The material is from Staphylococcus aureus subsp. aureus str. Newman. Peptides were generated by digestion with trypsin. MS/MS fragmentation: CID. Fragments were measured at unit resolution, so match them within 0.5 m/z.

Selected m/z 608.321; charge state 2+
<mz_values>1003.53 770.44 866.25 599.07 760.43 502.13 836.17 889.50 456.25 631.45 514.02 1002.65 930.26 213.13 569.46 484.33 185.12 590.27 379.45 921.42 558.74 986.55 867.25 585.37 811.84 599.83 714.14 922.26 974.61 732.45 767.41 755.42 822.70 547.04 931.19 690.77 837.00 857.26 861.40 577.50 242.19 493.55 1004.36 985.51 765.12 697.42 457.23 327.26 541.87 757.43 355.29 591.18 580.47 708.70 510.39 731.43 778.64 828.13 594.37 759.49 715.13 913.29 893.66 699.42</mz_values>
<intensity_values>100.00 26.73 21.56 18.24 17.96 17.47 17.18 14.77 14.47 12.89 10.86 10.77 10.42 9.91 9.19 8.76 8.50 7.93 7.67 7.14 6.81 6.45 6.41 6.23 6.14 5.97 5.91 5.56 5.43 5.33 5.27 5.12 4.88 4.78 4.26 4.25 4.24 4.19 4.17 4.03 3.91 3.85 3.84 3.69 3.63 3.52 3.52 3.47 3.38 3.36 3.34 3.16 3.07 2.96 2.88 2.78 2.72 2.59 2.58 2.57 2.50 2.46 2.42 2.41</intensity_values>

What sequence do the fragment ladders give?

The 2+ precursor ion, m/z 608.321, has neutral mass 1214.627 Da.

The y series is read from the C-terminus and starts from water plus a proton (19.018):
y? 242.19: +223.17 = an open gap
y? 355.29: +113.10 = L/I
y? 484.33: +129.04 = E
y? 631.45: +147.12 = F
y? 760.43: +128.98 = E
y? 889.50: +129.07 = E
y? 1003.53: +114.03 = N
Beyond the last y ion, up to the whole peptide (MH+): 212.10 = a gap that could be D + P, or L/I + V

b series (read from the N-terminus; start 1.007, a proton):
b2 213.13: +212.12 = a gap that could be D + P, or L/I + V
b3 327.26: +114.13 = N
b4 456.25: +128.99 = E
b5 585.37: +129.12 = E
b6 732.45: +147.08 = F
b7 861.40: +128.95 = E
b8 974.61: +113.21 = L/I
The whole peptide (MH+ - H2O) lies 223.01 above the last b ion, matching an open gap

Partial sequence: <gap 212.12>NEEFEL<gap 223.17>. Mass does not tell L from I, so L stands for either.

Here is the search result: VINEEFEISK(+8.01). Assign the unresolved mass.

VI accounts for the 212.12 gap (calc. 212.152).
SK(+8.01) accounts for the 223.17 gap (calc. 223.141).
The whole peptide comes to 1214.627 Da, against 1214.627 measured.

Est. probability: 99%
Fragment annotation: a2 at 185.12, b2 at 213.13, y2 at 242.19, b3 at 327.26, y3 at 355.29, b4 at 456.25, b4 isotope at 457.23, y4 at 484.33, b5 at 585.37, y5 at 631.45, b6 at 732.45, y6 at 760.43, b7 at 861.40, y7 at 889.50, b8 at 974.61, y8-H2O at 985.51, y8-NH3 at 986.55, y8 at 1003.53, y8 isotope at 1004.36